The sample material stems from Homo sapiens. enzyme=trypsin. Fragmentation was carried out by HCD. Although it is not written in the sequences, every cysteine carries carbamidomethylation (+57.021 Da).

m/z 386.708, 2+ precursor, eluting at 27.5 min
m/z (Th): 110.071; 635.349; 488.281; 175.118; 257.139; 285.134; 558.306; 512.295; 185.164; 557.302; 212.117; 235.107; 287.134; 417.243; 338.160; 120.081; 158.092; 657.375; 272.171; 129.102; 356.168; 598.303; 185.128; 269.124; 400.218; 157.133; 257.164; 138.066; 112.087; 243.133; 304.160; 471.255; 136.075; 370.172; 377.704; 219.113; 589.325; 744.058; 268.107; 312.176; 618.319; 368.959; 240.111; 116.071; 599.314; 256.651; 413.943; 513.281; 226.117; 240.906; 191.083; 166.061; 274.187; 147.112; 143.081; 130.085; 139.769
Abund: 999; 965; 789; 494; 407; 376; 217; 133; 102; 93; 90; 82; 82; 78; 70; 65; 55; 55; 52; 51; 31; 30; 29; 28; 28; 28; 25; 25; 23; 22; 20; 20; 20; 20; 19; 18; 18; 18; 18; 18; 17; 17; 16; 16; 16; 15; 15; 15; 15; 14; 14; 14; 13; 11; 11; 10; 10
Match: HFALER
Posterior probability: 0.99
Mods: none | Formula: C35H53N11O9 | Theoretical neutral mass: 771.4028 Da | Backbone bonds with an ion: 5 of 5 | Precursor neutral mass: 771.401 Da | Residues the ladder does not order: none
What each peak is:
110.071 → imm. H
112.087 → imm. R-NH3
120.081 → imm. F
157.133 → AL-CO internal
158.092 → y1-NH3
175.118 → y1
185.128 → AL internal
219.113 → FA internal
243.133 → LE internal
257.139 → a2
285.134 → b2
287.134 → y2-NH3
304.160 → y2
338.160 → b3-H2O
356.168 → b3
377.704 → precursor-H2O 2+
400.218 → y3-NH3
417.243 → y3
471.255 → y4-NH3
488.281 → y4
618.319 → y5-NH3
635.349 → y5